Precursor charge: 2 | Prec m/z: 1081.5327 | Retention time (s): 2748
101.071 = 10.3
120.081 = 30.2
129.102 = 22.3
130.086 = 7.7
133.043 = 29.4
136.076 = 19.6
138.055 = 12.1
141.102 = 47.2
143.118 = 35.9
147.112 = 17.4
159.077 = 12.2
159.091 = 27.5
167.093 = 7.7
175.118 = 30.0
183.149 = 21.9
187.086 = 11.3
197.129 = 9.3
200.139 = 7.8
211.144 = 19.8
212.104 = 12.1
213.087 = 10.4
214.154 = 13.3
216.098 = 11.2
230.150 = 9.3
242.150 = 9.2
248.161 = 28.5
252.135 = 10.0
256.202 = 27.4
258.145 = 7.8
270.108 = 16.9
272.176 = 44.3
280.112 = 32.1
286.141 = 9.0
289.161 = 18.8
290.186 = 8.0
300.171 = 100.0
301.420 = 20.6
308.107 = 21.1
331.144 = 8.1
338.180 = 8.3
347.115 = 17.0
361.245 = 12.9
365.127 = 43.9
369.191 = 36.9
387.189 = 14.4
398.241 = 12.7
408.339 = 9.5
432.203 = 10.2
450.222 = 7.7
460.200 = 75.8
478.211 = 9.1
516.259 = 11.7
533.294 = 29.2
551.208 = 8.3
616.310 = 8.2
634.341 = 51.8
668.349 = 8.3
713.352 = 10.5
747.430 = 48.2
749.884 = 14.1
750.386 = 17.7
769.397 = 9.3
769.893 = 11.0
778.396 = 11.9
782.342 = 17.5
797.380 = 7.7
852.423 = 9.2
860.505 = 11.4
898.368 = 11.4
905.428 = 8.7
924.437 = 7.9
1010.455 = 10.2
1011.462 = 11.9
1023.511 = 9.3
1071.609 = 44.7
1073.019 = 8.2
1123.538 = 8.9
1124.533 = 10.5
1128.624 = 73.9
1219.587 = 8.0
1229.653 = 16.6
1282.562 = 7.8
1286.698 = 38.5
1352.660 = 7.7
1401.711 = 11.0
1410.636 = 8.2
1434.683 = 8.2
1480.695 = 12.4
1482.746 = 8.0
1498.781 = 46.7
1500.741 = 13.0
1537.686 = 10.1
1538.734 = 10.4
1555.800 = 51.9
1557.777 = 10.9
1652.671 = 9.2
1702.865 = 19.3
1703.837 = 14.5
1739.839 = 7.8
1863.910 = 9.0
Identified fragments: 300.17 -> b(2)+ | 460.20 -> b(3)+ | 1128.62 -> y(10)+ | 1555.80 -> y(15)+ | 634.34 -> y(5)+ | 747.43 -> y(6)+ | 1498.78 -> y(14)+ | 1071.61 -> y(9)+ | 272.18 -> a(2)+ | 365.13 -> internal C[+57.0215]FG | 1286.70 -> y(12)+ | 280.11 -> internal C[+57.0215]F-CO | 120.08 -> imm(F) | 133.04 -> imm(C(cam)) | 533.29 -> y(4)+ | 248.16 -> y(2)+ | 159.09 -> imm(W) | 129.10 -> y(1)-H2O+ | 308.11 -> internal C[+57.0215]F | 1702.87 -> y(16)+ | 750.39 -> y(14)++ iso1 | 147.11 -> y(1)+ | 347.12 -> internal WC[+57.0215] | 270.11 -> internal GPD | 1229.65 -> y(11)+ | 387.19 -> internal LTD[+57.0215] | 749.88 -> y(14)++ | 361.25 -> y(3)+ | 159.08 -> internal GT | 212.10 -> internal PN | 778.40 -> y(15)++ | 516.26 -> y(4)-NH3+ | 860.51 -> y(7)+ | 216.10 -> internal GTG | 769.89 -> y(15)-NH3++ | 1401.71 -> y(13)+ | 213.09 -> internal PD | 432.20 -> a(3)+ | 230.15 -> y(2)-H2O+ | 769.40 -> y(15)-H2O++ | 286.14 -> internal D[+57.0215]I | 551.21 -> internal WC[+57.0215]FG | 1073.02 -> parent-NH3++ | 258.15 -> internal D[+57.0215]I-CO | 130.09 -> y(1)-NH3+
Candidate peptides:
1) IWC[+57.0215]FGPDGTGPNILTD[+57.0215]ITK (90%)
Formula: C97H148N24O30S; Calculated monoisotopic mass: 2161.0514 Da; Mass error: -0.3 ppm; Matched intensity: 62%; Source protein: Elongation factor 2 (EEF2, A0A3Q2IB08); Position in protein: 649-667; Residues the ladder does not order: I1-W2, P11-N12

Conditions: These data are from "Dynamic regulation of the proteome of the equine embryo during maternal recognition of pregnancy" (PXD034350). The sample originates from Equus caballus. Conditions of this sample: material: embryo (conceptus). Protein digestion was performed with trypsin. Note that the data were acquired on Q Exactive HF with HCD fragmentation.